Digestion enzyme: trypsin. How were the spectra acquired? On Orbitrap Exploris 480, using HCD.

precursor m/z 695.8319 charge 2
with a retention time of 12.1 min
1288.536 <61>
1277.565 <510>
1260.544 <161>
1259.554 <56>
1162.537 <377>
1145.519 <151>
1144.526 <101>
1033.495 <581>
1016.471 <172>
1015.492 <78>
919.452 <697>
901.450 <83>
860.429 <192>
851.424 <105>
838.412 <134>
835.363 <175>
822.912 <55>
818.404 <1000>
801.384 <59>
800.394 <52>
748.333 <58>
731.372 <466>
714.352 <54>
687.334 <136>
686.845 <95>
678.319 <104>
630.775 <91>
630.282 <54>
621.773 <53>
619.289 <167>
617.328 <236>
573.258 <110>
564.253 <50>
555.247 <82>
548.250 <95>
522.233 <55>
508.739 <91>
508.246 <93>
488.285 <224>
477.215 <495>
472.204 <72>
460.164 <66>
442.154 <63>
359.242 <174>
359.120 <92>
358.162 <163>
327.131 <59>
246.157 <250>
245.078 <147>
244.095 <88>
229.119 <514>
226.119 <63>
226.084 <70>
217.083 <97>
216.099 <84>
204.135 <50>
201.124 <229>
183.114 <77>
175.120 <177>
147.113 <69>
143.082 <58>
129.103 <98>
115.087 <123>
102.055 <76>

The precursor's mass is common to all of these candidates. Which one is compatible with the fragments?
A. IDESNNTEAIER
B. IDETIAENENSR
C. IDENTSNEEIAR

C: IDENTSNEEIAR.

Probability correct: 0.99
Fragment annotation: 102.06 imm E; 175.12 y1+; 201.12 a2+; 216.10 int(NT); 217.08 int(DE-CO); 226.08 int(EN-H2O); 229.12 b2+; 244.10 int(EN); 245.08 int(DE); 246.16 y2+; 358.16 b3+; 359.12 int(DEN); 359.24 y3+; 472.20 b4+; 488.29 y4+; 508.25 y9-H2O++; 508.74 y9-NH3++; 555.25 b5-H2O+; 573.26 b5+; 617.33 y5+; 630.28 y11-H2O++; 630.78 y11-NH3++; 714.35 y6-NH3+; 731.37 y6+; 800.39 y7-H2O+; 801.38 y7-NH3+; 818.40 y7+; 901.45 y8-H2O+; 919.45 y8+; 1015.49 y9-H2O+; 1016.47 y9-NH3+; 1033.50 y9+; 1144.53 y10-H2O+; 1145.52 y10-NH3+; 1162.54 y10+; 1259.55 y11-H2O+; 1260.54 y11-NH3+; 1277.57 y11+